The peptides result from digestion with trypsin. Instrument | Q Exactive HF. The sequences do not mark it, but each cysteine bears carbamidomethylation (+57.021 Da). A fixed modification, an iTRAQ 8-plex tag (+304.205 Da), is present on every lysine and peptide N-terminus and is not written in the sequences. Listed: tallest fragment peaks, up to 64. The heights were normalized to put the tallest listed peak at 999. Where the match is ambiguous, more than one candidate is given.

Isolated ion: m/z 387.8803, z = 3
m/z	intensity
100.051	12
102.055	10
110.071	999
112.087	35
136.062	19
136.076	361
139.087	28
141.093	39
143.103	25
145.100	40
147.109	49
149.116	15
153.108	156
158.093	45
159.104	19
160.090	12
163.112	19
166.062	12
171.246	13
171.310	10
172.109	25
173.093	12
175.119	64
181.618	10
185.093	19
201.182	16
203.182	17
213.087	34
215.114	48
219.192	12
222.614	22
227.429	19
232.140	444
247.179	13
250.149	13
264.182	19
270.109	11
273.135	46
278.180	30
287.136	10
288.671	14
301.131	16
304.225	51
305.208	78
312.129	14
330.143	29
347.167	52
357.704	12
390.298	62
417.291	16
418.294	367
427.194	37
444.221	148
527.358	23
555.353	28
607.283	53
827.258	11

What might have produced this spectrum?
LHYPN[Deamidated]GR
Match probability: 99%
Could also be: n/a

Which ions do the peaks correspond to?
* 110.071 = immonium H
* 112.087 = immonium R-NH3
* 136.076 = immonium Y
* 158.093 = y1-NH3
* 175.119 = y1
* 185.093 = PN[Deamidated]-CO internal
* 213.087 = PN[Deamidated] internal
* 215.114 = y2-NH3
* 222.614 = y4++
* 232.140 = y2
* 270.109 = PN[Deamidated]G internal
* 273.135 = HY-CO internal
* 278.180 = b2++
* 301.131 = HY internal
* 330.143 = y3-NH3
* 347.167 = y3
* 390.298 = a1
* 418.294 = b1
* 427.194 = y4-NH3
* 444.221 = y4
* 527.358 = a2
* 555.353 = b2
* 607.283 = y5